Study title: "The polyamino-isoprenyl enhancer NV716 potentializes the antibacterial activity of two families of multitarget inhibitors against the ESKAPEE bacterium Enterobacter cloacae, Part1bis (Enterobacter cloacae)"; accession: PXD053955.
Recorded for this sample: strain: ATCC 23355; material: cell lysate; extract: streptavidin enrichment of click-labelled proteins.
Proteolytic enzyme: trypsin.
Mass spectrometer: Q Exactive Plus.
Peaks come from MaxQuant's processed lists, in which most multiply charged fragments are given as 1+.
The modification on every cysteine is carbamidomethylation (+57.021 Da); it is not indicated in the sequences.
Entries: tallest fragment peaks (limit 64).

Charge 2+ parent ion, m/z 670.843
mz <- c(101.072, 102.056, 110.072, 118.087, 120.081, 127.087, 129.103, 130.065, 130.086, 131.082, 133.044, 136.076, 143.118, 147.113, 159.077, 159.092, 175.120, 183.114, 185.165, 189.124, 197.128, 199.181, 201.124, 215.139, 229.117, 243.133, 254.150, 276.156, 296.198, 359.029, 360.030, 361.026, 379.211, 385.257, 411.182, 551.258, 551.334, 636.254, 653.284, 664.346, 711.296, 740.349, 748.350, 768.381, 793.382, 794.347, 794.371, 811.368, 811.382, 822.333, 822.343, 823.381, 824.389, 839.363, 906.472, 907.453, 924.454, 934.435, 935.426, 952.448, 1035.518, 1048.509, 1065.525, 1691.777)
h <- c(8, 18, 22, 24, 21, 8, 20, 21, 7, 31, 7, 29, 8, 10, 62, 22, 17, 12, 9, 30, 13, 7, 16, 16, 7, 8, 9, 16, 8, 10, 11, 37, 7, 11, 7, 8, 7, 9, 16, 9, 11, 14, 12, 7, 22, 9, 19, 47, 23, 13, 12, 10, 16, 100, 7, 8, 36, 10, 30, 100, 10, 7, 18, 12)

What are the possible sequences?
* QIHNCWLISAV [99%]

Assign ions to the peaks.
118.087 = y1 | 189.124 = y2 | 276.156 = y3 | 379.211 = b3 | 653.284 = b5 | 839.363 = b6 | 952.448 = b7 | 1065.525 = b8 | 636.254 = b5-NH3 | 822.333 = b6-NH3 | 411.182 = b6-H2O^2 | 934.435 = b7-H2O | 935.426 = b7-NH3 | 1048.509 = b8-NH3 | 101.072 = a1 | 811.368 = a6 | 924.454 = a7 | 110.072 = imm. H | 133.044 = imm. C(cam) | 159.092 = imm. W

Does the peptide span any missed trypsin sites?
No missed cleavages.

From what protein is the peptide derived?
Ribosomal RNA large subunit methyltransferase K/L (rlmL, A0ABD0BK88), residues 692 to 702 (shared; other genes: 1).